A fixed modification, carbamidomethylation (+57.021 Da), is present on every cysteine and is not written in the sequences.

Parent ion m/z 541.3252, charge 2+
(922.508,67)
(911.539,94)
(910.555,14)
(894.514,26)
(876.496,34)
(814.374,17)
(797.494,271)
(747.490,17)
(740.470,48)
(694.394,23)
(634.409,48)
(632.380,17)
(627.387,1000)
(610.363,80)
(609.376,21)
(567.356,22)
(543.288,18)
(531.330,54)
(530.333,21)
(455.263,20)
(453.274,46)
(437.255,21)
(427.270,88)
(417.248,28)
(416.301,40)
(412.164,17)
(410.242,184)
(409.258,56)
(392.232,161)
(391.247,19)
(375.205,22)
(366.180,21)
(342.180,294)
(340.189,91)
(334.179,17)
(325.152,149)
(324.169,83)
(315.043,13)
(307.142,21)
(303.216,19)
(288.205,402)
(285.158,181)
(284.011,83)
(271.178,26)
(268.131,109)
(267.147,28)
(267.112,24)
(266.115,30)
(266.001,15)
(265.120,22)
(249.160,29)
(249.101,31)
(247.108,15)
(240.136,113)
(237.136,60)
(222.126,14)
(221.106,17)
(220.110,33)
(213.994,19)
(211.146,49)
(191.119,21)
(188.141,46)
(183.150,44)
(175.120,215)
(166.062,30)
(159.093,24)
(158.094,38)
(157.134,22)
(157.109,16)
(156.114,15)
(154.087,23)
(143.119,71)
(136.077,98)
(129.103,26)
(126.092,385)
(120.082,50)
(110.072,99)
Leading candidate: [Acetyl]-KNGIPLELR (prob. 99%)
Chemical formula: C48H84N14O14
Calculated monoisotopic mass: 1080.6291 Da
Error: +6.2 ppm
Residues whose order the peaks leave open: none
What each peak is: 143.119 [a1], 157.109 [y1-H2O], 158.094 [y1-NH3], 175.120 [y1], 183.150 [int. IP-CO], 211.146 [int. IP], 267.147 [b2-H2O], 268.131 [b2-NH3], 271.178 [y2-NH3], 285.158 [b2], 288.205 [y2], 324.169 [b3-H2O], 325.152 [b3-NH3], 340.189 [int. PLE], 342.180 [b3], 417.248 [y3], 427.270 [a4], 437.255 [b4-H2O], 453.274 [int. IPLE], 455.263 [b4], 530.333 [y4], 609.376 [y5-H2O], 610.363 [y5-NH3], 627.387 [y5], 740.470 [y6], 797.494 [y7], 894.514 [y8-NH3], 911.539 [y8]

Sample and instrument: The sample analysed here came from Homo sapiens. The protein sample was treated with trypsin for digestion. Ions fragmented via HCD.